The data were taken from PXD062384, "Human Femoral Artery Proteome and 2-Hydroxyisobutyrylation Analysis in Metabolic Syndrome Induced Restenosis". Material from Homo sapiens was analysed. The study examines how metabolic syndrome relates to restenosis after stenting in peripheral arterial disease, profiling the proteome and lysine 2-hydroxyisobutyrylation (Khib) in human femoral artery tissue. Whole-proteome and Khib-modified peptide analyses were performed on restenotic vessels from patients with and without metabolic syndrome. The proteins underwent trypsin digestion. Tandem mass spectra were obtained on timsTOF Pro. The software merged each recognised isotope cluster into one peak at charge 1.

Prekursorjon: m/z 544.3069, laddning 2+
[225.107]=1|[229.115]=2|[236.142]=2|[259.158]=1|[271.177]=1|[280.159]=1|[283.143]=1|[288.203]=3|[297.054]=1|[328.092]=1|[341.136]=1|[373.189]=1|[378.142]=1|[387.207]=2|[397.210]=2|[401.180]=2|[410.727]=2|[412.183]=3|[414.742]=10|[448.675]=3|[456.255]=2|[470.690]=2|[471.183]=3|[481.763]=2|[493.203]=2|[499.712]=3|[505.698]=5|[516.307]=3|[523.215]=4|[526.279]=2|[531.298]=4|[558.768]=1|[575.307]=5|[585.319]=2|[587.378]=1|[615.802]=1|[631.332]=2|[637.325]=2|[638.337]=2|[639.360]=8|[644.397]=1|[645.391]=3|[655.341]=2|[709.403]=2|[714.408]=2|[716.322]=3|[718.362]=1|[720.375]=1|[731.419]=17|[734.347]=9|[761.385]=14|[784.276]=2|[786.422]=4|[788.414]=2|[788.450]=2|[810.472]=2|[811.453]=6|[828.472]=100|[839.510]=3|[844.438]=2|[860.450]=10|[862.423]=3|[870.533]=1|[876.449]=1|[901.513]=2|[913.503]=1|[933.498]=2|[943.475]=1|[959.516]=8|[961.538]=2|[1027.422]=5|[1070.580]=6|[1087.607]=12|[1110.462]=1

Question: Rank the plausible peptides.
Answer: KMPSLGWLR (confidence 0.99)

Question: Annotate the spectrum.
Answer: 288.203 [y2] | 531.298 [y4] | 644.397 [y5] | 731.419 [y6] | 828.472 [y7] | 414.742 [y7 2+] | 959.516 [y8] | 913.503 [b8] | 271.177 [y2-NH3] | 810.472 [y7-H2O] | 811.453 [y7-NH3] | 1087.607 [p]

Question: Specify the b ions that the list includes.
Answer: b8.

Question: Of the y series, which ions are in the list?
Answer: y2, y4, y5, y6, y7 and y8.

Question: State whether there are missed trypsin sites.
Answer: 1; cleavage was missed after K1.

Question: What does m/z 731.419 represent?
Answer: The annotation at m/z 731.419 is y6, which stands for the last 6 residues (SLGWLR), charge 1+.